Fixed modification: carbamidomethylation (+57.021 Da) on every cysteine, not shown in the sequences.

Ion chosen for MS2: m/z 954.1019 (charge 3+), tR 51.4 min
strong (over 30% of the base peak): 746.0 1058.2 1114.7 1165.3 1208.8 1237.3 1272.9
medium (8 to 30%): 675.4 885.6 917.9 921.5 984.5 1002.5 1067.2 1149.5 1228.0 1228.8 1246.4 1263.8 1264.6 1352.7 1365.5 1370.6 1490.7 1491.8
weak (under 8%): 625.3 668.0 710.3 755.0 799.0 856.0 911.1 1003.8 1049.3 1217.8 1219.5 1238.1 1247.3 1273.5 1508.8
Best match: no peptide assigned

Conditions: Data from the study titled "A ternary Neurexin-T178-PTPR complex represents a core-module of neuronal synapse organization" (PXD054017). Species listed for the study: Mus musculus and Rattus norvegicus. Experimental condition: material: brain membrane fraction; treatment: affinity purification with anti-NXPH3; method: Orbitrap Elite, CID top10. Protease: trypsin. The spectra were recorded with CID fragmentation. Fragments were measured at unit resolution, so match them within 0.5 m/z.